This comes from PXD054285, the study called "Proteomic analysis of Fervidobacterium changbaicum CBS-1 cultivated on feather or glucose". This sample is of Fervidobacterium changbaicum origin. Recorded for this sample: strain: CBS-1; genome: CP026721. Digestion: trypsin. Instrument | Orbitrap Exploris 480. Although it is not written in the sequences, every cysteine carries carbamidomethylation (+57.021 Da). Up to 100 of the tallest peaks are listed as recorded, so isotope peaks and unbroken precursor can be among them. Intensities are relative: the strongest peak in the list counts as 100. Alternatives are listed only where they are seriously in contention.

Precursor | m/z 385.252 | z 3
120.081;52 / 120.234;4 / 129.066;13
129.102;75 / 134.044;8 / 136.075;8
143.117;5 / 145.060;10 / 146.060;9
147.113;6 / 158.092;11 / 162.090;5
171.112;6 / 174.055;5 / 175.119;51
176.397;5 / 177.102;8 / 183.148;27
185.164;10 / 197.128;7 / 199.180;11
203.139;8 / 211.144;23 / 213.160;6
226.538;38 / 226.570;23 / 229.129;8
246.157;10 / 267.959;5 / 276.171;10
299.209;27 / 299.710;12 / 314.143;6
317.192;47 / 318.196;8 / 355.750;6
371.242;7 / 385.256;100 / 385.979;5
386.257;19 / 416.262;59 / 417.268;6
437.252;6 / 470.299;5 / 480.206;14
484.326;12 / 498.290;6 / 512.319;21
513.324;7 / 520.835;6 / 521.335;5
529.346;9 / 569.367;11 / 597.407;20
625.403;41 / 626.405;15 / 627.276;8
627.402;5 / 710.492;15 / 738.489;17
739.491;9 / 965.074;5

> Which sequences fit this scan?
LIREIIVAAR
Probability correct: 99%

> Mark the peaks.
y1 (175.119), y2 (246.157), y3 (317.192), y4 (416.262), y5 (529.346), y9++ (520.835), b4 (512.319), b5 (625.403), b6 (738.489), y1-NH3 (158.092), y2-NH3 (229.129), a2 (199.180), a4 (484.326), a5 (597.407), a6 (710.492), y3 M+1 (318.196), y4 M+1 (417.268), b4 M+1 (513.324), y9++ M+1 (521.335), b5 M+1 (626.405), b6 M+1 (739.491)

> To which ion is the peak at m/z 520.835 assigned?
The m/z 520.835 peak is y9++, meaning the last 9 residues (IREIIVAAR), charge 2+.